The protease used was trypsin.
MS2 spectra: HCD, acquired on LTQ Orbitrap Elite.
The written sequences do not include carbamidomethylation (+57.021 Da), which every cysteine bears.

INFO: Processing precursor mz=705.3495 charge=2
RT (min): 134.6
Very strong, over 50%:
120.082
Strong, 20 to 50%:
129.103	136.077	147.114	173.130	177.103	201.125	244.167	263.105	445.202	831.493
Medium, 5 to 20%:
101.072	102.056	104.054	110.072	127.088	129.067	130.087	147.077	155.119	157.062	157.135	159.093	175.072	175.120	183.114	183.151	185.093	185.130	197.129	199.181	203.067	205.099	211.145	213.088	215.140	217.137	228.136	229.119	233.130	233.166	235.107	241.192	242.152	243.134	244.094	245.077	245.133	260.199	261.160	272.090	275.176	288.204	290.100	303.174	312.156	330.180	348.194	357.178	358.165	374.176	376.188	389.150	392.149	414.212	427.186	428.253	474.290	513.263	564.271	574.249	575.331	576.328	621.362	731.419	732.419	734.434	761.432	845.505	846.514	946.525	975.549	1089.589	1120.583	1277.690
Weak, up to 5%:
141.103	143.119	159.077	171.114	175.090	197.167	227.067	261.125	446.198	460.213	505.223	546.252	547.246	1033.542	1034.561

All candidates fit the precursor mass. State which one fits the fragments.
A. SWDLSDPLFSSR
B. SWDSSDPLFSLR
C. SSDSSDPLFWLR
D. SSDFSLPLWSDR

Pick C, SSDSSDPLFWLR. Tally of matched b and y ions: 2 for A, 3 for B, 11 for C and 4 for D.

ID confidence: strong, 90%
Matched peaks:
* 120.08 = imm. F
* 147.08 = a(2)
* 157.06 = b(2)-H2O
* 159.09 = imm. W
* 175.07 = b(2)
* 175.12 = y(1)
* 272.09 = b(3)-H2O
* 288.20 = y(2)
* 290.10 = b(3)
* 474.29 = y(3)
* 621.36 = y(4)
* 734.43 = y(5)
* 831.49 = y(6)
* 946.53 = y(7)
* 1033.54 = y(8)
* 1120.58 = y(9)